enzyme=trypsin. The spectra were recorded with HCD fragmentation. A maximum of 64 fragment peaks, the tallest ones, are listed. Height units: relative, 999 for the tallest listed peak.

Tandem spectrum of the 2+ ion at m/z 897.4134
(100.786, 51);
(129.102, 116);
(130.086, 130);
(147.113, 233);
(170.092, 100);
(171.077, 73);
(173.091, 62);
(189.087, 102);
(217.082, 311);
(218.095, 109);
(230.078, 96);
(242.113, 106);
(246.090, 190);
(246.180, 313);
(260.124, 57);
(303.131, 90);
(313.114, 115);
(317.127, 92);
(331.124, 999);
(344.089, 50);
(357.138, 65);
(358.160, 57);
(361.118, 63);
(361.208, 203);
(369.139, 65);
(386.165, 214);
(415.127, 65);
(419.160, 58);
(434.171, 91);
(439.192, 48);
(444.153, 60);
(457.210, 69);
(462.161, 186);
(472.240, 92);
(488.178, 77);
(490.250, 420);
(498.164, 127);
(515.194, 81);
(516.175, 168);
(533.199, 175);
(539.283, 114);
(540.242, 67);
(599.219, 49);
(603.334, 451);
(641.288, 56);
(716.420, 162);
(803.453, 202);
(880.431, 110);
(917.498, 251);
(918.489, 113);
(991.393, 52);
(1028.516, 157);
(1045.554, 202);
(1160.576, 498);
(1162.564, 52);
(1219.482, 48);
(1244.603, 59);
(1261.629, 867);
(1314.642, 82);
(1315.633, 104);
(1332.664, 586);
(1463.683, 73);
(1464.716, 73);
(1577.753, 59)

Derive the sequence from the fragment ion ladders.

The precursor at m/z 897.4134, charge 2+, has a neutral mass of 1792.812 Da.

Series: y; read from: C-terminus; start: water plus a proton (19.018):
y1 147.113: +128.095 = K
y2 246.180: +99.067 = V
y3 361.208: +115.028 = D
y4 490.250: +129.042 = E
y5 603.334: +113.084 = L/I
y6 716.420: +113.086 = L/I
y7 803.453: +87.033 = S
y8 917.498: +114.045 = N
y9 1045.554: +128.056 = Q
y10 1160.576: +115.022 = D
y11 1261.629: +101.053 = T
y12 1332.664: +71.035 = A
y14 1577.753: +245.089 = a gap that may be M + N (this step gives no order)
What remains between the final y ion and the whole peptide (MH+)? 216.07 = a gap that may be D + T, or E + S (this step gives no order)

From a start of one proton (1.007), the b ions read from the N-terminal end:
b2 217.082: +216.075 = a gap that may be D + T, or E + S (this step gives no order)
b3 331.124: +114.042 = N
b4 462.161: +131.037 = M
b5 533.199: +71.038 = A
b 991.393: +458.194 = a gap that this step does not resolve

Partial sequence: [216.075 Da]NMATDQNSLLEDVK. L is written for L/I.

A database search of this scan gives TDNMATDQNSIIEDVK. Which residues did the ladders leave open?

TD accounts for the 216.075 gap (calc. 216.075).
Calculated mass 1792.815 Da; observed 1792.812 Da.

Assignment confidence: 0.99
Annotation: y1 147.113 | y2 246.180 | y3 361.208 | y4 490.250 | y5 603.334 | y6 716.420 | y7 803.453 | y8 917.498 | y9 1045.554 | y10 1160.576 | y11 1261.629 | y12 1332.664 | y13 1463.683 | y14 1577.753 | b2 217.082 | b3 331.124 | b4 462.161 | b5 533.199 | b9 991.393 | y1-H2O 129.102 | y1-NH3 130.086 | y4-H2O 472.240 | y9-NH3 1028.516 | y11-NH3 1244.603 | y12-H2O 1314.642 | y12-NH3 1315.633 | b3-H2O 313.114 | b4-H2O 444.153 | b5-H2O 515.194 | b5-NH3 516.175 | a2 189.087 | a3 303.131 | a4 434.171 | internal-AT 173.091 | internal-NM-CO 218.095 | internal-DN 230.078 | internal-NM 246.090 | internal-NMA 317.127 | internal-IED 358.160 | internal-DNM 361.118 | internal-MATD 419.160